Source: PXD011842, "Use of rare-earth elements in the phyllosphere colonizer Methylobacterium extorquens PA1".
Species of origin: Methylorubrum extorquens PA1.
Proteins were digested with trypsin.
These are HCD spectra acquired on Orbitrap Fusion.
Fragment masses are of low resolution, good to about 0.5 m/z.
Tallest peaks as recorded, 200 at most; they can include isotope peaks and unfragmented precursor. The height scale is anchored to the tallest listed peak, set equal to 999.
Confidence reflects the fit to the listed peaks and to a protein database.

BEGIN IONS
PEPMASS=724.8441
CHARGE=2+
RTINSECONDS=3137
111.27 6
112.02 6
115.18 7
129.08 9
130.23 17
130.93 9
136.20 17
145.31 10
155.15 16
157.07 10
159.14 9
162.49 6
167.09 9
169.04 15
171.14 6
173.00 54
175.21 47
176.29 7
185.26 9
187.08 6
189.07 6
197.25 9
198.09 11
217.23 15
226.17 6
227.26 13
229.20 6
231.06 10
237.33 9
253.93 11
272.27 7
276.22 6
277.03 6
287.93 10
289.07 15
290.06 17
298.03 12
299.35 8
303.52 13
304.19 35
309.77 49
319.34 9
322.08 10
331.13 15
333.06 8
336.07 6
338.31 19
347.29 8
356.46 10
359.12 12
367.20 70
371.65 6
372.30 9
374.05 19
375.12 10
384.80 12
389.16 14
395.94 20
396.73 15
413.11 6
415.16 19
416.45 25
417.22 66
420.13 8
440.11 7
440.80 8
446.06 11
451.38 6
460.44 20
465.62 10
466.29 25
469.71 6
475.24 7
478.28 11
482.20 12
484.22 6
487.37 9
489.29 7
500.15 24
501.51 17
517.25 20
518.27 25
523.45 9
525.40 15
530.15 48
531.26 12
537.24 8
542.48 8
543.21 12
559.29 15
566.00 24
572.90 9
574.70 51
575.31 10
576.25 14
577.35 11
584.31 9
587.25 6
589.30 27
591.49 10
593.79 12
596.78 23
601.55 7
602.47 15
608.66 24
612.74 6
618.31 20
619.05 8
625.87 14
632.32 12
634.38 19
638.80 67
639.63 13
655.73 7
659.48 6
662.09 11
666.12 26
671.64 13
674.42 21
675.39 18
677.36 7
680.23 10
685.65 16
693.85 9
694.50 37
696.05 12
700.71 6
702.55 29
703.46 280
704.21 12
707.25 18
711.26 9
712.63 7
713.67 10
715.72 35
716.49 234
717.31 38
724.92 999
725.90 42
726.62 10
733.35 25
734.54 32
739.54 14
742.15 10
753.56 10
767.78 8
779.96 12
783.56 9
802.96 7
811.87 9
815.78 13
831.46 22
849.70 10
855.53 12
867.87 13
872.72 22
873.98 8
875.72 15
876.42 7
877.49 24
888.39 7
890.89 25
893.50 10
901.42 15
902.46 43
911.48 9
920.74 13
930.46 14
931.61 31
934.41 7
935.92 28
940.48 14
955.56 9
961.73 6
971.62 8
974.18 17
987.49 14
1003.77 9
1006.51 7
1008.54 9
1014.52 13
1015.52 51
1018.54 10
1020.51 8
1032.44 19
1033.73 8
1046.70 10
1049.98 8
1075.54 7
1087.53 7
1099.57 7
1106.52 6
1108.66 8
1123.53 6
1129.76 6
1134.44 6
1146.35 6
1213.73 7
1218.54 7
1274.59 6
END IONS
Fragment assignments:
- 175.21: y1
- 618.31: y5
- 733.35: y6
- 367.20: y6 2+
- 638.80: y11 2+
- 173.00: b1
- 304.19: b2
- 417.22: b3
- 530.15: b4
- 1274.59: b11
- 902.46: y8-NH3
- 1015.52: y9-NH3
- 715.72: precursor-H2O 2+
- 531.26: b4 13C
Shortlist:
  [Carbamyl]-EMILADDTEGRR (90%)
PTMs: carbamylation on the N-terminus
Calculated monoisotopic mass: 1447.6725 Da
Precursor error: +0.8 ppm
Matched intensity: 13%
Bonds covered: 7 of 11
Order taken from the database: A5-D6, T8-R11